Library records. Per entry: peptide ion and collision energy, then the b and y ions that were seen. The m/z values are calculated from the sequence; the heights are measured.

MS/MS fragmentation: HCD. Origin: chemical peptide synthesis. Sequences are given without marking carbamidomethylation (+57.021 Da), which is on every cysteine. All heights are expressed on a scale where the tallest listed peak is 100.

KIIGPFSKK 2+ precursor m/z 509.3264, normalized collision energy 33
147.113 15 y1
242.186 11 b2
275.208 9 y2
355.270 7 b3
362.240 12 y3
412.292 1 b4
445.279 1 y8++
606.361 20 y5
656.413 3 b6
663.382 56 y6
743.445 5 b7
776.466 100 y7
871.540 8 b8
889.551 33 y8

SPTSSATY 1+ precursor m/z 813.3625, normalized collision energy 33
185.092 92 b2
283.129 64 y2
286.140 100 b3
373.172 73 b4
460.204 53 b5
531.241 80 b6
632.289 41 b7
726.330 19 y7

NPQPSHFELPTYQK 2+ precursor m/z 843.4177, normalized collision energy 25
147.113 11 y1
212.103 5 b2
275.171 16 y2
340.162 53 b3
438.235 5 y3
636.335 53 y5
673.841 32 y11++
737.870 16 y12++
749.419 16 y6
770.365 5 b13++
786.396 42 y13++
878.462 11 y7
937.416 11 b8
1025.530 11 y8
1050.500 32 b9
1162.589 5 y9
1249.621 11 y10
1346.674 100 y11
1411.664 11 b12

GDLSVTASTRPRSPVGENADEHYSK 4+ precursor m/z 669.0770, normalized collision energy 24
173.056 6 b2
286.140 12 b3
482.212 6 y8++
663.310 6 y5
734.689 29 y20+++
767.712 41 y21+++
778.337 12 y6
796.723 100 y22+++
834.417 29 y23+++
855.942 12 b17++
912.964 12 b18++

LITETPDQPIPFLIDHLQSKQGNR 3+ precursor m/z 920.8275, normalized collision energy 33
175.119 12 y1
227.175 39 b2
328.223 17 b3
346.183 11 y3
409.217 4 y7++
457.266 6 b4
474.242 11 y4
558.313 6 b5
591.802 5 y10++
602.337 8 y5
648.344 5 y11++
689.369 17 y6
704.886 10 y12++
778.421 7 y13++
817.427 27 y7
826.947 100 y14++
883.489 8 y15++
930.512 18 y8
932.015 30 y16++
996.045 3 y17++
1053.558 3 y18++
1067.570 59 y9
1102.085 22 y19++
1152.608 3 y20++
1182.597 32 y10
1267.654 2 y22++
1295.682 24 y11
1408.766 11 y12
1555.834 6 y13
1652.887 58 y14
1863.024 8 y16

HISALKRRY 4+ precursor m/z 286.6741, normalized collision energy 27
245.826 3 y5+++
247.645 2 y3++
251.150 40 b2
269.505 3 y6+++
298.515 1 y7+++
311.693 80 y4++
338.182 30 y2
368.235 100 y5++
403.753 38 y6++
409.219 11 b4
447.269 27 y7++

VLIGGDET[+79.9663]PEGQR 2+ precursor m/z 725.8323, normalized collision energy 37
175.119 19 y1
213.160 74 b2
360.199 32 y3
489.242 5 y4
586.294 100 y5
1068.399 5 y9
1125.421 21 y10
1238.505 5 y11